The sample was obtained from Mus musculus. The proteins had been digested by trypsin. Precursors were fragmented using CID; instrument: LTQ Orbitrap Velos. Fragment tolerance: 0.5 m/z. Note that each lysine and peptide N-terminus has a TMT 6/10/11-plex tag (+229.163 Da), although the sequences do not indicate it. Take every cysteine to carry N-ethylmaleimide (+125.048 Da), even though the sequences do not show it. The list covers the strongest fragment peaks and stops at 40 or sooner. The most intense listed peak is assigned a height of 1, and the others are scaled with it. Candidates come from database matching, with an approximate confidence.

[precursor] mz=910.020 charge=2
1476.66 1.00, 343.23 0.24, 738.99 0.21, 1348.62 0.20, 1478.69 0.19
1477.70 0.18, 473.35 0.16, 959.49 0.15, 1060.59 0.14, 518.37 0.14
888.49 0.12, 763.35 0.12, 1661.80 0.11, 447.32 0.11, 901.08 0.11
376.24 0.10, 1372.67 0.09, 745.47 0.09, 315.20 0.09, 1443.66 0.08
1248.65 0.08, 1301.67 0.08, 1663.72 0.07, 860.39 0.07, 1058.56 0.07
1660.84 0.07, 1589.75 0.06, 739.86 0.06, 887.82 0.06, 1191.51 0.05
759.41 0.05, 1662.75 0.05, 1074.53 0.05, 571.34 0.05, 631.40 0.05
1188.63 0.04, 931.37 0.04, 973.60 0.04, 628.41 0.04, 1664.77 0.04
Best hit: LPMGMTAE(+14.02)NLAAK
How sure: highly likely
PTMs: methylation on E8
Formula: C74[13C]8H141N17[15N]2O22S2
Calculated monoisotopic mass: 1818.0149 Da
Cleavages seen: 11 of 12
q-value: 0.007
Protein match: 3-ketoacyl-CoA thiolase, mitochondrial (Acaa2, Q8BWT1)
Taxon: Mus musculus
Residues whose order the peaks leave open: P2-M3
What each peak is:
ion	m/z
y1	376.24
y2	447.32
y3	518.37
y4	631.40
y5	745.47
y6	888.49
y7	959.49
y8	1060.59
y9	1191.51
y10	1248.65
y12	1476.66
y12 2+	738.99
b1	343.23
b3	571.34
b4	628.41
b5	759.41
b6	860.39
b7	931.37
b8	1074.53
b9	1188.63
b10	1301.67
b11	1372.67
b12	1443.66
a1	315.20
prec-H2O 2+	901.08
y12 13C	1477.70